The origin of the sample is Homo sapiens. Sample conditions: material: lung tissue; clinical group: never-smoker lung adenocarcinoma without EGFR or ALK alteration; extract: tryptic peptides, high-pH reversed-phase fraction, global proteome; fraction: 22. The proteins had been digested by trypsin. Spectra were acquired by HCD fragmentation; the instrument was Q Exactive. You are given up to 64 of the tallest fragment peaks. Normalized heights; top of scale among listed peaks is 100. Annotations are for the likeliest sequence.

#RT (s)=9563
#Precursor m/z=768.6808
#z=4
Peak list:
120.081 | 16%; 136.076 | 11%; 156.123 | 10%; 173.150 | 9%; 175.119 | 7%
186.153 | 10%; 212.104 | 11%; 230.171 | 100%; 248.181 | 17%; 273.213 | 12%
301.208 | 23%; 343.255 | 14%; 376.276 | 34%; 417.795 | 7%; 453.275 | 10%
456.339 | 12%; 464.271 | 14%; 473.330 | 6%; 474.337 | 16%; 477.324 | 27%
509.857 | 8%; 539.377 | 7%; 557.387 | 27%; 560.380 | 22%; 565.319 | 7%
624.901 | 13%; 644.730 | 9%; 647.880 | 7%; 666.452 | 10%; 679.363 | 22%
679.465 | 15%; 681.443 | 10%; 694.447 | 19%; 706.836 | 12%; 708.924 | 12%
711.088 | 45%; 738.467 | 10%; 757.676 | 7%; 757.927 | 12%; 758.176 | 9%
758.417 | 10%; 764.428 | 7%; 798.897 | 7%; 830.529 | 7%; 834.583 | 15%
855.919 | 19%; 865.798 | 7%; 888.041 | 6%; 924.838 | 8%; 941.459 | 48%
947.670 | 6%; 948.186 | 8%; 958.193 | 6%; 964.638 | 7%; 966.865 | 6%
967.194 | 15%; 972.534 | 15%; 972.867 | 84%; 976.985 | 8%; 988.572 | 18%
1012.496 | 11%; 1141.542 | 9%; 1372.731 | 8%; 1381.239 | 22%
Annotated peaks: 376.28 [y1 +K(tmt)]; 477.32 [y2 +T]; 834.58 [y3 +K(tmt)]; 417.80 [y3^2+]; 947.67 [y4 +I]; 474.34 [y4^2+]; 509.86 [y5^2+ +A]; 560.38 [y6^2+ +T]; 624.90 [y7^2+ +E]; 681.44 [y8^2+ +I]; 738.47 [y9^2+ +N]; 830.53 [y11^2+ +AL]; 888.04 [y12^2+ +D]; 711.09 [y15^3+ +AER]; 301.21 [b1 +(tmt)-A]; 464.27 [b2 +Y]; 565.32 [b3 +T]; 679.36 [b4 +N]; 941.46 [b6 +FD]; 1012.50 [b7 +A]; 1141.54 [b8 +E]; 706.84 [b10^2+ +RD]; 798.90 [b12^2+ +AL]; 855.92 [b13^2+ +N]; 976.99 [b15^2+ +IE]; 865.80 [b19^3+]; 273.21 [a1]; 764.43 [precursor-NH3^4+]; 120.08 [Imm-F]; 136.08 [Imm-Y]; 230.17 [cleaved tag]
Top candidate: (tmt)-AYTNFDAERDALNIETAIK(tmt)TK(tmt) (confidence 99%)
Modified residues: a TMT 6/10/11-plex tag on the N-terminus, a TMT 6/10/11-plex tag on K19 and a TMT 6/10/11-plex tag on K21; Formula: C128[13C]12H226N31[15N]3O42; Matched intensity: 55%; Backbone bonds with an ion: 18 of 20; Precursor neutral mass: 3070.694 Da; Order taken from the database: F5-D6, A11-L12